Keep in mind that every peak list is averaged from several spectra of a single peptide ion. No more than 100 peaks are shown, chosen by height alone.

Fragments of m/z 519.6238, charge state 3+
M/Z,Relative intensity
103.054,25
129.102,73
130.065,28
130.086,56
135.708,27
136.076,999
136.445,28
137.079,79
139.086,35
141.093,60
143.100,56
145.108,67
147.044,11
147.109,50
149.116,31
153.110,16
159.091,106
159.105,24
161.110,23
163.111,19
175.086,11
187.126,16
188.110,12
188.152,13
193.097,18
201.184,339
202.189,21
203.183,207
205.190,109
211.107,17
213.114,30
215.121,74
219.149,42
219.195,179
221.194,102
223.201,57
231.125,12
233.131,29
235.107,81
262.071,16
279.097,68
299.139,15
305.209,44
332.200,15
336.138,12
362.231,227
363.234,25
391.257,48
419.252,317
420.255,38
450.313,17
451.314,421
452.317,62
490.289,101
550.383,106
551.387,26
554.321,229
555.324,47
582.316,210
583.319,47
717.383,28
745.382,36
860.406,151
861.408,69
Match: [iTRAQ8plex]-GGYYDFVK[iTRAQ8plex] - confident
Formula: C60[13C]14H109N15[15N]2O19
Bonds covered: 7 of 7
Protein's organism: Arabidopsis thaliana
Stretches of unproven order: none
What each peak is: immonium Y = 136.08 | immonium Y isotope = 137.08 | internal YD = 279.10 | whole tag = 305.21 | b1 = 362.23 | b1 isotope = 363.23 | a2 = 391.26 | b2 = 419.25 | b2 isotope = 420.26 | y1 = 451.31 | y1 isotope = 452.32 | y2 = 550.38 | y2 isotope = 551.39 | a3 = 554.32 | a3 isotope = 555.32 | b3 = 582.32 | b3 isotope = 583.32 | a4 = 717.38 | b4 = 745.38 | b5 = 860.41 | b5 isotope = 861.41

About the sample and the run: Species: Arabidopsis thaliana. Fragmentation used: HCD.